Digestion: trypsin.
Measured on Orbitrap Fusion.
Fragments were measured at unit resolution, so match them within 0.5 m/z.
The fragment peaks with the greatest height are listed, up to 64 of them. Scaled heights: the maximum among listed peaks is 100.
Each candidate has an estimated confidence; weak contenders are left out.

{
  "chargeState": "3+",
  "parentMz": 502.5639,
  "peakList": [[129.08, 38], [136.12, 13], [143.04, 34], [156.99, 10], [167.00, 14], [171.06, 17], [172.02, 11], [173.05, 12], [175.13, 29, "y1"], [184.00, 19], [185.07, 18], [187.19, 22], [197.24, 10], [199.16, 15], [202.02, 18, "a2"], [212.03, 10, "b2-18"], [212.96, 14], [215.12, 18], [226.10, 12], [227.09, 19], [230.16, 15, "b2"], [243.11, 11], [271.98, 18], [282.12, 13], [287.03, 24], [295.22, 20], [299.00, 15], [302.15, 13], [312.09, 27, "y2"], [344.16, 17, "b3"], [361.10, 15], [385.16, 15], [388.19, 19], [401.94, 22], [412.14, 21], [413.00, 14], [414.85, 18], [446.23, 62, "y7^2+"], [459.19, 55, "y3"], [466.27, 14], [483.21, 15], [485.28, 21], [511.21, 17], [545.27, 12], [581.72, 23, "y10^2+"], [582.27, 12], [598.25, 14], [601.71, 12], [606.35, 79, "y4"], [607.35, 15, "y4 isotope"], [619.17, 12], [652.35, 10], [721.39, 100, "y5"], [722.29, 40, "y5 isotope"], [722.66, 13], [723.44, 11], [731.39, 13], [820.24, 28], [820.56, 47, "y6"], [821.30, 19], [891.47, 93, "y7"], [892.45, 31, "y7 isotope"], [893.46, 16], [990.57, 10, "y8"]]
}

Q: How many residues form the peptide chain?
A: Residue count: 13.

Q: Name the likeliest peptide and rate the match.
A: NDNGDVAVDFFHR, 99%

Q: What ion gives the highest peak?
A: The m/z 721.39 peak is y5, meaning the last 5 residues (DFFHR), charge 1+.

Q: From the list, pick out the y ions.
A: y1, y2, y3, y4, y5, y6, y7, y8 and y10.

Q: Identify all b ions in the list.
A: b2 and b3.